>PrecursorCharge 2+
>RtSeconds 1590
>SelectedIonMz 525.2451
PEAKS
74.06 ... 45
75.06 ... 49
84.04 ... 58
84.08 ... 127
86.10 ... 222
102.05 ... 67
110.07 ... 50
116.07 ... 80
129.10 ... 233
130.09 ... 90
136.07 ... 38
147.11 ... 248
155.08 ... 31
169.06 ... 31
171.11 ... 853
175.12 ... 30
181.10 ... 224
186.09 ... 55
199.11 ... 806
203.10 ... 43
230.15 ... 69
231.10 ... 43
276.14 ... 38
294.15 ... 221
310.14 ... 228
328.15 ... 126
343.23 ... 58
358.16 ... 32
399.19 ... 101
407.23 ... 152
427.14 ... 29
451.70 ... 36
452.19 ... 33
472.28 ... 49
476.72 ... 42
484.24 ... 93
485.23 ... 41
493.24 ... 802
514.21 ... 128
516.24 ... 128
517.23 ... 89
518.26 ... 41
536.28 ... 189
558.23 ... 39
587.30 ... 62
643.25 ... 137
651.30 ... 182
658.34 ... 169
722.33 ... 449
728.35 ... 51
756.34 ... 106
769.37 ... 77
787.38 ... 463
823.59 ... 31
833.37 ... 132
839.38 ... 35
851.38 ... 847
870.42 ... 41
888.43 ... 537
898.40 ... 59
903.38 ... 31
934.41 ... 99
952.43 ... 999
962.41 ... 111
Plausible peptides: {"PTEADELM[Oxidation]K": "99%"}
Molecular formula: C43H72N10O18S; Matched intensity: 90%; Cleavages seen: 8 of 8; Protein match: Glucose-6-phosphate 1-dehydrogenase (G6PD, P11413); Order not shown by the fragments: none
Fragment matches:
74.06,imm(T)
84.04,imm(E-H2O)
84.08,imm(K-NH3)
86.10,imm(L/I)
102.05,imm(E)
129.10,y1-H2O
130.09,y1-NH3
147.11,y1
171.11,a2
181.10,b2-H2O
199.11,b2
203.10,internal TE-CO
230.15,y2-CH4SO
231.10,internal TE
276.14,y2-H2O
294.15,y2
310.14,b3-H2O
328.15,b3
343.23,y3-CH4SO
358.16,internal DEL
399.19,b4
407.23,y3
472.28,y4-CH4SO
476.72,y8²⁺
493.24,prec-CH4SO²⁺
514.21,b5
516.24,prec-H2O²⁺
518.26,y4-H2O
536.28,y4
587.30,y5-CH4SO
643.25,b6
651.30,y5
658.34,y6-CH4SO
722.33,y6
728.35,a7
756.34,b7
787.38,y7-CH4SO
833.37,y7-H2O
839.38,b8-CH4SO
851.38,y7
888.43,y8-CH4SO
903.38,b8
934.41,y8-H2O
952.43,y8

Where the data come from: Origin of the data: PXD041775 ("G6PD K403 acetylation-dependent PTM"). Origin (species): Homo sapiens. Sample conditions: strain: HEK293T; material: immunoprecipitated Flag-tagged G6PD (gel band); extract: anti-Flag immunoprecipitation, in-gel tryptic digest. The peptides result from digestion with trypsin. Instrument = Q Exactive; fragmentation = HCD.